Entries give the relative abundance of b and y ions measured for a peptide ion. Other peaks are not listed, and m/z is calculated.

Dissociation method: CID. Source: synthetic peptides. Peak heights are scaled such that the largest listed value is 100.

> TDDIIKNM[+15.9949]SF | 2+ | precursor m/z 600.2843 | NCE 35
253.118 8 <y2>
400.154 4 <y3>
445.193 40 <b4>
492.247 1 <y8++>
514.197 11 <y4>
517.745 15 <b9++>
558.277 29 <b5>
642.292 87 <y5>
686.372 3 <b6>
755.376 100 <y6>
800.415 4 <b7>
868.460 13 <y7>
947.450 14 <b8>
983.487 22 <y8>
1034.482 7 <b9>

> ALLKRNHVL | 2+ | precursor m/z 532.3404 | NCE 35
185.128 2 <b2>
231.170 1 <y2>
383.738 3 <y6++>
417.259 12 <b7++>
426.307 1 <b4>
440.280 10 <y7++>
466.793 100 <b8++>
496.822 2 <y8++>
638.373 4 <y5>
696.452 2 <b6>
766.468 4 <y6>
833.510 3 <b7>
879.552 2 <y7>

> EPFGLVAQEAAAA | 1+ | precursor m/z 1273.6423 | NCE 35
544.277 15 <b5>
560.267 6 <y6>
631.305 6 <y7>
643.345 24 <b6>
714.382 47 <b7>
842.441 38 <b8>
843.457 79 <y9>
900.479 9 <y10>
971.483 44 <b9>
1042.520 47 <b10>
1047.547 6 <y11>
1113.557 79 <b11>
1144.600 15 <y12>
1184.595 100 <b12>

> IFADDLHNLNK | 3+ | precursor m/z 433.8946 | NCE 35
261.160 9 <b2>
369.716 10 <y6++>
427.230 2 <y7++>
484.743 3 <y8++>
488.283 1 <y4>
520.264 100 <b9++>
562.251 3 <b5>
593.796 43 <y10++>

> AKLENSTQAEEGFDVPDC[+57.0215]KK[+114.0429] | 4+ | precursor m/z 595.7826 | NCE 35
200.139 4 <b2>
261.156 3 <y1>
275.144 1 <y3++>
313.223 4 <b3>
322.174 2 <b6++>
325.824 1 <y7+++>
332.658 2 <y4++>
372.698 10 <b7++>
374.846 1 <y8+++>
381.184 89 <y5++>
389.251 2 <y2>
430.718 20 <y6++>
436.727 18 <b8++>
442.266 6 <b4>
472.246 13 <b9++>
479.882 7 <y11+++>
488.232 6 <y7++>
503.561 25 <y12+++>
536.767 18 <b10++>
546.247 20 <y13+++>
549.281 12 <y3>
556.309 7 <b5>
561.766 16 <y8++>
579.930 7 <y14+++>
601.288 1 <b11++>
608.940 2 <y15+++>
629.799 4 <b12++>
643.341 6 <b6>
646.955 7 <y16+++>
654.798 51 <y10++>
664.308 7 <y4>
689.969 3 <y17+++>
703.333 5 <b13++>
707.325 3 <b19+++>
719.319 44 <y11++>
727.664 11 <y18+++>
744.389 12 <b7>
754.838 54 <y12++>
761.361 100 <y5>
770.362 4 <y19+++>
810.381 17 <b15++>
818.867 57 <y13++>
860.429 3 <y6>
869.391 4 <y14++>
872.447 8 <b8>
916.421 1 <b17++>
943.484 5 <b9>
975.456 2 <y7>
1072.527 3 <b10>

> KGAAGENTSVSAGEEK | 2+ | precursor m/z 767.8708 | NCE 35
257.161 3 <b3>
276.155 25 <y2>
328.198 12 <b4>
385.219 7 <b5>
405.198 3 <y3>
462.219 39 <y4>
501.746 1 <b11++>
511.243 2 <y10++>
514.262 27 <b6>
533.257 34 <y5>
565.775 6 <b13++>
575.765 1 <y11++>
604.276 3 <y12++>
620.289 100 <y6>
628.305 12 <b7>
630.297 7 <b14++>
639.794 3 <y13++>
675.313 4 <y14++>
694.818 5 <b15++>
703.823 10 <y15++>
719.357 34 <y7>
729.353 15 <b8>
806.389 39 <y8>
816.385 12 <b9>
907.437 33 <y9>
915.453 63 <b10>
1002.485 31 <b11>
1021.480 67 <y10>
1073.522 37 <b12>
1130.544 17 <b13>
1150.522 14 <y11>
1207.544 55 <y12>
1259.586 75 <b14>
1278.581 25 <y13>
1349.618 14 <y14>
1388.629 44 <b15>
1406.639 64 <y15>

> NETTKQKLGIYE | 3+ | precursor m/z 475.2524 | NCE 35
148.060 16 <y1>
244.093 17 <b2>
311.124 22 <y2>
345.140 2 <b3>
415.722 2 <b7++>
425.737 4 <y7++>
446.188 1 <b4>
489.785 1 <y8++>
500.775 1 <b9++>
540.308 13 <y9++>
557.317 21 <b10++>
574.283 3 <b5>
590.832 66 <y10++>
594.313 3 <y5>
638.848 100 <b11++>
655.354 7 <y11++>
722.408 1 <y6>

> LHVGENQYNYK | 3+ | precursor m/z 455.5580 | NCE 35
147.113 1 <y1>
251.150 7 <b2>
268.645 3 <b5++>
294.145 11 <y4++>
310.176 8 <y2>
325.666 15 <b6++>
350.219 7 <b3>
358.174 11 <y5++>
389.696 100 <b7++>
407.240 3 <b4>
415.196 10 <y6++>
424.219 33 <y3>
471.227 11 <b8++>
508.228 1 <y8++>
528.249 4 <b9++>
536.283 16 <b5>
557.762 3 <y9++>
587.282 97 <y4>
609.781 5 <b10++>
650.326 10 <b6>
715.341 10 <y5>
778.384 5 <b7>

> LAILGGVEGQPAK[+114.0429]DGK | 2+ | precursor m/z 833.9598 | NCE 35
298.213 9 <b3>
319.161 8 <y3>
411.297 7 <b4>
468.318 3 <b5>
522.259 3 <y9++>
525.340 5 <b6>
561.299 10 <y4>
571.794 1 <y10++>
600.304 2 <y11++>
624.408 14 <b7>
628.815 9 <y12++>
632.336 4 <y5>
685.357 20 <y13++>
729.389 100 <y6>
732.396 3 <b14++>
741.899 12 <y14++>
753.451 16 <b8>
760.907 2 <b15++>
777.418 18 <y15++>
810.472 5 <b9>
857.448 3 <y7>
914.469 49 <y8>
938.531 31 <b10>
1035.583 1 <b11>
1043.512 44 <y9>
1106.620 5 <b12>
1142.580 10 <y10>
1199.601 20 <y11>
1256.623 40 <y12>
1348.758 10 <b13>
1369.707 6 <y13>
1463.785 7 <b14>
1520.807 1 <b15>

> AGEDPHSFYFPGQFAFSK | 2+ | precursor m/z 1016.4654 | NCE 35
381.213 2 <y3>
452.250 3 <y4>
599.319 4 <y5>
607.247 4 <b6>
694.279 5 <b7>
717.310 1 <b13++>
727.377 1 <y6>
781.875 4 <y13++>
784.399 3 <y7>
790.844 1 <b14++>
826.362 2 <b15++>
830.401 100 <y14++>
841.348 11 <b8>
881.452 45 <y8>
887.915 3 <y15++>
943.413 4 <b17++>
952.436 2 <y16++>
980.947 1 <y17++>
1004.411 9 <b9>
1028.520 17 <y9>
1151.479 29 <b10>
1191.583 21 <y10>
1248.532 1 <b11>
1338.652 13 <y11>
1425.684 20 <y12>
1433.612 3 <b13>
1562.743 2 <y13>
1580.680 3 <b14>
1651.718 2 <b15>
1659.795 2 <y14>
1798.786 2 <b16>

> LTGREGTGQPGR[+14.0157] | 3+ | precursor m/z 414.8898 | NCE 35
172.108 14 <y3++>
189.135 2 <y1>
215.139 20 <b2>
236.137 1 <y4++>
246.156 4 <y2>
264.648 3 <y5++>
307.666 1 <b6++>
315.172 4 <y6++>
343.209 97 <y3>
358.190 4 <b7++>
386.701 6 <b8++>
408.204 12 <y8++>
428.262 5 <b4>
450.730 55 <b9++>
471.267 6 <y4>
486.254 2 <y9++>
499.257 2 <b10++>
514.765 100 <y10++>
527.767 1 <b11++>
528.289 7 <y5>
557.304 8 <b5>
565.289 76 <y11++>
614.326 2 <b6>
686.358 4 <y7>
715.373 4 <b7>
772.395 2 <b8>
900.453 4 <b9>